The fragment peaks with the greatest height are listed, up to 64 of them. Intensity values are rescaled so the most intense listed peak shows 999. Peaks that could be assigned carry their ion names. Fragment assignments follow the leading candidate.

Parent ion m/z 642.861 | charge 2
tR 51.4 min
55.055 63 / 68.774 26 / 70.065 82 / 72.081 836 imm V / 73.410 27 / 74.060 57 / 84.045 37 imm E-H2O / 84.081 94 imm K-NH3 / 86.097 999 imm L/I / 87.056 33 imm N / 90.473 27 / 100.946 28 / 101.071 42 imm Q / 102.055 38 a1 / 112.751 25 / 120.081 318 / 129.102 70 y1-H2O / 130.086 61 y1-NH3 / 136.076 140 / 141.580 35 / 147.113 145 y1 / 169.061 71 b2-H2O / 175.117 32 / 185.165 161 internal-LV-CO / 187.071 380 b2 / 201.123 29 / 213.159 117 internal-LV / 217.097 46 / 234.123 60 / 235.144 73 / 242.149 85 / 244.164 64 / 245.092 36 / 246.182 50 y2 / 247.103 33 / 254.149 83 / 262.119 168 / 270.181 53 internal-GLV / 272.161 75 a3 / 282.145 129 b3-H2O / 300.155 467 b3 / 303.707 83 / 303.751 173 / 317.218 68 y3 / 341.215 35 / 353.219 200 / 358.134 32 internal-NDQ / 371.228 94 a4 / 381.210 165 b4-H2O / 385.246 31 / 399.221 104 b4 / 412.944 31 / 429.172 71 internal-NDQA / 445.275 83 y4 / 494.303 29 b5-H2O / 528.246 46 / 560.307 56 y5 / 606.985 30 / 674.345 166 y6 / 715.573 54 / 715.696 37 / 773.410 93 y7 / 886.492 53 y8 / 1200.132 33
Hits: {"EGLVLVNDQAVK": "high"}
Calculated mass: 1283.7085 Da
Intensity explained: 68%
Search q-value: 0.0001
Measured neutral mass: 1283.707 Da

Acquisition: Sample origin: Fructobacillus tropaeoli. Sample conditions: strain: CRL 2034; material: cell-free extract; medium: MRSf; time: 24 h growth; extract: size-exclusion chromatography selenium peak fraction, trypsin digest. The proteins underwent trypsin digestion. These are HCD spectra acquired on Q Exactive HF.